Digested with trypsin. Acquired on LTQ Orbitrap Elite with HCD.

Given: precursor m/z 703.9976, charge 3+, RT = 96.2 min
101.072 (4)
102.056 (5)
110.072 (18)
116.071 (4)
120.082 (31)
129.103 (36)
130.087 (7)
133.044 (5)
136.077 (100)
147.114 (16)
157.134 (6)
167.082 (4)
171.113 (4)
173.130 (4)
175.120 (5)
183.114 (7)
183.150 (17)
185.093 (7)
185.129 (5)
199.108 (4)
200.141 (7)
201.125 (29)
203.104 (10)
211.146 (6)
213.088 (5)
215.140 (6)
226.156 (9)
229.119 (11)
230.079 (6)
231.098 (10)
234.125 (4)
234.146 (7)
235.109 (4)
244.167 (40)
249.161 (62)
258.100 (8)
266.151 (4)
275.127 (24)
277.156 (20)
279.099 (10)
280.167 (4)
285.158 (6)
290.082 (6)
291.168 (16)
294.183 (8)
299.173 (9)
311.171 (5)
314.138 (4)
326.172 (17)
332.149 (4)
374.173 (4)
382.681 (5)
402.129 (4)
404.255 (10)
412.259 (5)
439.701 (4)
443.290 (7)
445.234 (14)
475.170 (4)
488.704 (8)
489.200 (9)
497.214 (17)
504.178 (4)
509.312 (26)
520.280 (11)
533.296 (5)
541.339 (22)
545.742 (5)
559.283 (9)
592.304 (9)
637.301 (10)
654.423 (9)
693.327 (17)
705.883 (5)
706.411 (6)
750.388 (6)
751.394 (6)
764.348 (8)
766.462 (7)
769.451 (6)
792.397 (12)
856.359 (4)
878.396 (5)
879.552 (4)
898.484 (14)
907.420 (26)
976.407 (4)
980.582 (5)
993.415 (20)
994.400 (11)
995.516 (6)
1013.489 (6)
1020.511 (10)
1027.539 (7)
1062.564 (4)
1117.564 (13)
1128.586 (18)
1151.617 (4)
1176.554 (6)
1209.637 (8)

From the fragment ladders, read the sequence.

Charge 3+ and m/z 703.9976 put the neutral mass of the precursor at 2108.971 Da.

y series from the C-terminal end, starting value H2O + H+ (19.018):
y1 147.114: +128.096 = K
y2 234.146: +87.032 = S
y3 291.168: +57.022 = G
y4 404.255: +113.087 = L/I
y5 533.296: +129.041 = E
y6 693.327: +160.031 = C(+57.02)
y7 792.397: +99.070 = V
y8 907.420: +115.023 = D
y9 1020.511: +113.091 = L/I
y10 1117.564: +97.053 = P
The gap from the last y ion to the whole peptide (MH+) is 992.41, which corresponds to an unassigned stretch

Starting from a proton (1.007), the b series reads from the N-terminus:
b2 275.127: +274.120 = maybe H + H
b3 332.149: +57.022 = G
b4 445.234: +113.085 = L/I
b5 592.304: +147.070 = F
b7 764.348: +172.044 = possibly D + G
b8 878.396: +114.048 = N
b9 993.415: +115.019 = D

Putting the steps together: [gap 274.120]GLF[gap 172.044]NDPLDVC[Carbamidomethyl]ELGSK. This is not a full sequence. Any L could be I.

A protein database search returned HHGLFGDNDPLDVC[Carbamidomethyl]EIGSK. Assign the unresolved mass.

274.120 Da is HH, whose residues add up to 274.118.
172.044 Da is GD, whose residues add up to 172.048.
Peptide mass: 2108.959 Da (calculated).

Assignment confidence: near certain
Peak assignments: 147.114 is y(1) | 234.146 is y(2) | 291.168 is y(3) | 404.255 is y(4) | 533.296 is y(5) | 693.327 is y(6) | 792.397 is y(7) | 907.420 is y(8) | 1020.511 is y(9) | 1117.564 is y(10) | 559.283 is y(10)^2 | 275.127 is b(2) | 332.149 is b(3) | 445.234 is b(4) | 592.304 is b(5) | 764.348 is b(7) | 382.681 is b(7)^2 | 878.396 is b(8) | 439.701 is b(8)^2 | 993.415 is b(9) | 497.214 is b(9)^2 | 545.742 is b(10)^2 | 129.103 is y(1)-18 | 130.087 is y(1)-17 | 314.138 is b(3)-18 | 488.704 is b(9)-17^2 | 326.172 is int DPL | 402.129 is int GDND | 504.178 is int DVC[Carbamidomethyl]E | 102.056 is Imm-E | 110.072 is Imm-H | 120.082 is Imm-F | 133.044 is Imm-C(cam)
Likely also present: YLTEEDLPSLPK/2 at m/z 702.87, with 244.167 is y(2) | 277.156 is b(2) | 541.339 is y(5) | 654.423 is y(6) | 769.451 is y(7) | 1027.539 is y(9) | 1128.586 is y(10)